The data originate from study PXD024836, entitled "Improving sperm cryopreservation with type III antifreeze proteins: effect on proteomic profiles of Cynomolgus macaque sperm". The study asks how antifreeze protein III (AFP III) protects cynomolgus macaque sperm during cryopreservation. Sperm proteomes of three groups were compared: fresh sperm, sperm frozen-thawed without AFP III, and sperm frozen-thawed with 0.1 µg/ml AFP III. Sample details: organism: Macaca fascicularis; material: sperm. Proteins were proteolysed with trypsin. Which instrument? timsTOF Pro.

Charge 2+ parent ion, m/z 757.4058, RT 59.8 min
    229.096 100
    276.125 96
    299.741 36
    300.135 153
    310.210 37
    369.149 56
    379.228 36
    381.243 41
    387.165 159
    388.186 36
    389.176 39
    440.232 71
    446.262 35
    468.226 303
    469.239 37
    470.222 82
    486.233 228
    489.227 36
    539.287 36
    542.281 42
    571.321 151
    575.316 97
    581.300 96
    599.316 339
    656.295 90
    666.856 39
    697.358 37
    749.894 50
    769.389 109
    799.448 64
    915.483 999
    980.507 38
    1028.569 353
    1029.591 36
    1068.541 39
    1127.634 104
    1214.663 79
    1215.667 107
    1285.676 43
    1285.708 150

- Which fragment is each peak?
  575.316 → y(4)
915.483 → y(8)
1028.569 → y(9)
1127.634 → y(10)
1214.663 → y(11)
1285.708 → y(12)
229.096 → b(2)
300.135 → b(3)
387.165 → b(4)
486.233 → b(5)
599.316 → b(6)
468.226 → b(5)-18
581.300 → b(6)-18
571.321 → a(6)
310.210 → int(VIP)
470.222 → int(PSGVE)
656.295 → int(PSGVEW)
1215.667 → y(11) iso1

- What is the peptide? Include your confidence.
  PMASVIPSGVEWIK, probability 99%

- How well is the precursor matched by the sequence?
  We calculate m/z 757.4078, so the error is -2.6 ppm.